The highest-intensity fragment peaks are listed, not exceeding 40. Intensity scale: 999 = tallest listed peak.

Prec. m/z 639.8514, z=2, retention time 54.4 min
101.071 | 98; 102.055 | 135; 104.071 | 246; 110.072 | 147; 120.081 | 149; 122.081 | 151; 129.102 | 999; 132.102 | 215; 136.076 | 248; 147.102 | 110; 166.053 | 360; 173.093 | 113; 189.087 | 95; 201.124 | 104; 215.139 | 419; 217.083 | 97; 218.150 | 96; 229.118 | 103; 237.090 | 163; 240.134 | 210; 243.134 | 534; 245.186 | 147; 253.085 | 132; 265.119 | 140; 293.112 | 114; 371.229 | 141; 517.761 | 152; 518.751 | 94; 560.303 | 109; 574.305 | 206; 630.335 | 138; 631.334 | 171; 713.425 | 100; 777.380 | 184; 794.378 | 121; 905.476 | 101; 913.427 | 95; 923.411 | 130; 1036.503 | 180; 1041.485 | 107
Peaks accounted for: 132.102 y1 +L; 245.186 y2 +L; 371.229 b3 +KEI; 777.380 b6 +YNE; 905.476 b7 +K; 517.761 b8++ +E; 574.305 b9++ +L; 240.134 b2-H2O; 631.334 precursor-NH3++; 102.055 immonium E; 136.076 immonium Y
Ranking:
1. KEIYNEKELL - near certain, 99%
Cleavages seen: 5 of 9
Protein: Eukaryotic translation initiation factor 3 subunit E (EIF3E, P60228)
Species: Homo sapiens
Observed mass: 1277.688 Da
Order taken from the database: K1-I3, Y4-E6

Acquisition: Source species: Homo sapiens. Sample conditions: strain: HMy2.C1R transfected with HLA-B*40:02; material: B lymphoblastoid cells; extract: HLA class I-bound peptides (W6/32 immunoaffinity, acid elution). Proteolytic digestion was not part of the sample preparation. For these measurements the instrument was Q Exactive and fragmentation was done by HCD.